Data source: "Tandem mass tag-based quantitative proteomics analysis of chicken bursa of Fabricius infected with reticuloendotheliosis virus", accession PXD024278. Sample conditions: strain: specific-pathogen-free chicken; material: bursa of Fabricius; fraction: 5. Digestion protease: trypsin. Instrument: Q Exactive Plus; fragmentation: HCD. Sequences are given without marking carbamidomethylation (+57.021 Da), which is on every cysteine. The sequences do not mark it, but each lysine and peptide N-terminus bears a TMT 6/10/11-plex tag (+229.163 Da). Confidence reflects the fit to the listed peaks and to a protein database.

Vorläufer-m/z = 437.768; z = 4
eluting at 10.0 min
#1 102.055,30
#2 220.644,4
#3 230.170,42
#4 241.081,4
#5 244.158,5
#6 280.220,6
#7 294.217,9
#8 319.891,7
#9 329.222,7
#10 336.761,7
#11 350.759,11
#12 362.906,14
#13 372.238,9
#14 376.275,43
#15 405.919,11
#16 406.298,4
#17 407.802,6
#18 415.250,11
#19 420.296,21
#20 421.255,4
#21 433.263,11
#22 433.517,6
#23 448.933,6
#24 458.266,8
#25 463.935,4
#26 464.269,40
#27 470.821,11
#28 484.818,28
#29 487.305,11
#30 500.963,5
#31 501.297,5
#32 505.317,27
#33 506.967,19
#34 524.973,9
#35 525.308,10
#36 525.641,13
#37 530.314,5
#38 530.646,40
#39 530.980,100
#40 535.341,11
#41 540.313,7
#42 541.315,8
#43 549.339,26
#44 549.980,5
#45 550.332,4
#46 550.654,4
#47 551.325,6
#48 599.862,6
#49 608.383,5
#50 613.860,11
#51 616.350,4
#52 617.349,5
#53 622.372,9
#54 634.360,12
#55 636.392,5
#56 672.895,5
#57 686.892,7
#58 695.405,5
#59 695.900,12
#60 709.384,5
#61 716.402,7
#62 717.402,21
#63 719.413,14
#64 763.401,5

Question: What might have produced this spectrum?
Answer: KIREEEEK
How sure: 0.99

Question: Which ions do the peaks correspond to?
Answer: y1 376.275, whole tag 230.170, immonium E 102.055, b4-NH3++ 484.818, y2 505.317, b5-NH3++ 549.339, b3-NH3++ 420.296, y3 634.360, b6+++ 415.250, parent-H2O++++ 433.263, y2-H2O 487.305, b6-NH3++ 613.860, b2++ 350.759, b6++ 622.372, b5+++ 372.238, b1++ 294.217, b7+++ 458.266, b7++ 686.892, b4+++ 329.222, parent-H2O++++ isotope 433.517, y4 763.401, y2-H2O++ 244.158, y3-H2O 616.350

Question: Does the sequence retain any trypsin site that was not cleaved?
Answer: Cleavage was missed after K1 and R3, for a total of 2.